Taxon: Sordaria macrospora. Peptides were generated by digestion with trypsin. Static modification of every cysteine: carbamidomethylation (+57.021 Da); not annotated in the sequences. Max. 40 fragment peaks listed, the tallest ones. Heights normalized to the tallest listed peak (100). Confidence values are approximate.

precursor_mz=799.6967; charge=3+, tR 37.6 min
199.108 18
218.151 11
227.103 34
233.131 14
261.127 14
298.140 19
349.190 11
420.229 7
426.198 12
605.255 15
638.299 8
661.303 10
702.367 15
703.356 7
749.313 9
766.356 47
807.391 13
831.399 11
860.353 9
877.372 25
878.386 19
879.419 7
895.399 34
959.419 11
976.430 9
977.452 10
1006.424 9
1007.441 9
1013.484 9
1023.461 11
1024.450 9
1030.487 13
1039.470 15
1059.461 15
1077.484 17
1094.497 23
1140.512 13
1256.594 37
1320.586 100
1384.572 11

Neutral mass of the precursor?
It comes to 2396.068 Da, via (m/z − 1.00728) × 3.

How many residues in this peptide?
Peptide length = 23 residues.

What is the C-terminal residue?
Lysine (K).

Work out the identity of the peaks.
199.108 = internal-TP, 218.151 = y2, 227.103 = internal-PE, 233.131 = a2, 261.127 = b2, 298.140 = internal-PEA, 349.190 = y3, 420.229 = y4, 426.198 = internal-PEAQ, 605.255 = b5, 638.299 = y6, 749.313 = b7, 766.356 = y8, 831.399 = y9-CH4SO, 860.353 = b8-NH3, 877.372 = b8, 878.386 = y9-NH3, 895.399 = y9, 959.419 = b9-NH3, 976.430 = b9, 1006.424 = y10-NH3, 1013.484 = b10-CH4SO, 1023.461 = y10, 1059.461 = b10-H2O, 1077.484 = b10, 1094.497 = y11, 1256.594 = y13-CH4SO, 1320.586 = y13

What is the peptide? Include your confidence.
M[Oxidation]LTNESGQVTPEAQEGAM[Oxidation]AAMAK
Assignment confidence: confident, 99%

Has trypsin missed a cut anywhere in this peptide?
No, none.

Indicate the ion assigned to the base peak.
m/z 1320.586, ion y13, the last 13 residues (PEAQEGAMAAMAK), charge 1+.